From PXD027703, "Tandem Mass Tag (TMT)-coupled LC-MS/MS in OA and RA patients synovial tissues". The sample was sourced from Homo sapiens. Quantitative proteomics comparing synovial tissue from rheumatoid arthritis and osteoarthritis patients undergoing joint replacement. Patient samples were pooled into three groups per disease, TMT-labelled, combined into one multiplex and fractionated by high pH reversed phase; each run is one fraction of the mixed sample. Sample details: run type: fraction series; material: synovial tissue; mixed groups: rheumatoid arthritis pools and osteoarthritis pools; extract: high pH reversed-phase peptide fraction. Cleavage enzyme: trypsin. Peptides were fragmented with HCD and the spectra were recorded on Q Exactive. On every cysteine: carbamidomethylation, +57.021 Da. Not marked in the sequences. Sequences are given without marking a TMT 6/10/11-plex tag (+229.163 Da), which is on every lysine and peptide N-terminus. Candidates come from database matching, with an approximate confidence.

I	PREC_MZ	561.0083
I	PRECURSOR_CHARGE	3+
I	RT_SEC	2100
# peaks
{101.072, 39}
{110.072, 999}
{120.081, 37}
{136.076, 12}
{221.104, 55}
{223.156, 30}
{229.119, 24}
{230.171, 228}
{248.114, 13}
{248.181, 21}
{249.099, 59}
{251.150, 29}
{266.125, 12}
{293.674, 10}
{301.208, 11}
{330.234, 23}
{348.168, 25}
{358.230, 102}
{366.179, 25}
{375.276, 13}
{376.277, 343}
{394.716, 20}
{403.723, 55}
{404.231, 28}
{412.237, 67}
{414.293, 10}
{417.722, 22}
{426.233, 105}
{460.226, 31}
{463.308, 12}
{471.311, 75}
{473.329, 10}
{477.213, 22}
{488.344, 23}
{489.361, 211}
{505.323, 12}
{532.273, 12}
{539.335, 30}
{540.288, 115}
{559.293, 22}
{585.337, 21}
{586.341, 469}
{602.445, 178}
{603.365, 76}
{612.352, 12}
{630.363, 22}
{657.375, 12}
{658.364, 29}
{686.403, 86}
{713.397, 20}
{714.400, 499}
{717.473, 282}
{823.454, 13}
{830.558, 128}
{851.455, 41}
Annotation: 376.277 y1 +K; 489.361 y2 +L; 602.445 y3 +L; 717.473 y4 +D; 830.558 y5 +L; 358.230 b1 +Q; 471.311 b2 +L; 586.341 b3 +D; 714.400 b4 +Q; 851.455 b5 +H; 426.233 b5(2+); 540.288 b7(2+) +LD; 539.335 y7-18(2+); 417.722 b5-17(2+); 330.234 a1; 686.403 a4; 223.156 int HL-28; 229.119 int LD; 251.150 int HL; 266.125 int QH; 366.179 int HLD; 101.072 imm(Q); 110.072 imm(H); 230.171 whole tag
Best candidate: QLDQHLDLLK
Assignment confidence: 99%
Calculated mass: 1679.9976 Da
Mass error: +3.3 ppm
Bond coverage: 9 of 9
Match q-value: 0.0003
Organism: Homo sapiens
Residues the ladder does not order: none